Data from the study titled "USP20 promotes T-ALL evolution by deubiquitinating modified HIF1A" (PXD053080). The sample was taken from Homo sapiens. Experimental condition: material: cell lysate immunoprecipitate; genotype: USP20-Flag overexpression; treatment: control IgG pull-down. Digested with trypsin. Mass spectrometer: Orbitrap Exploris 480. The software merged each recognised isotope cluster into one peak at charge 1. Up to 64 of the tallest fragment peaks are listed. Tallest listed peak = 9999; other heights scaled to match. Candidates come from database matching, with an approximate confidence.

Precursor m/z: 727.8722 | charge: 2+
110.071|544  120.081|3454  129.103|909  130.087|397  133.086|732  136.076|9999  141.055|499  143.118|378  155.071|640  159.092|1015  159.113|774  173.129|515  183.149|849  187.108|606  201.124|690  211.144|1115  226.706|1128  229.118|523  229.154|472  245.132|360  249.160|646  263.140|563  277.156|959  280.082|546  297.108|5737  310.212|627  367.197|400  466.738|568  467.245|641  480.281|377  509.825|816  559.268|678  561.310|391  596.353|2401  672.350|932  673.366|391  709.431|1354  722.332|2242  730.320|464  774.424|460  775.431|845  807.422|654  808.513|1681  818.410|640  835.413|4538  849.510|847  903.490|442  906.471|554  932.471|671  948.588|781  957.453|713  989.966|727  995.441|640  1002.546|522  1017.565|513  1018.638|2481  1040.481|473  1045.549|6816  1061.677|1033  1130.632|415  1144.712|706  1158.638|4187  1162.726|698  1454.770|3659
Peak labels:
  120.081 imm(F)
  136.076 imm(Y)
  159.092 imm(W)
  183.149 a2
  211.144 b2
  249.160 internal IY-CO
  277.156 internal IY
  297.108 y2
  559.268 internal PWFQ
  672.350 b5
  722.332 internal PWFQY
  807.422 a6
  835.413 b6
  932.471 b7
  1045.549 b8
  1158.638 b9
Call: IPWFQYPIIYD
Probability: 98%
Modifications: none
Formula: C75H99N13O17
Calculated monoisotopic mass: 1453.7282 Da
Precursor mass error: +1.1 ppm
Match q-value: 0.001
Source protein: Prohibitin-2 (PHB2, Q99623)
Position in protein: 72-82
Protein's organism: Homo sapiens
Neutral mass: 1453.730 Da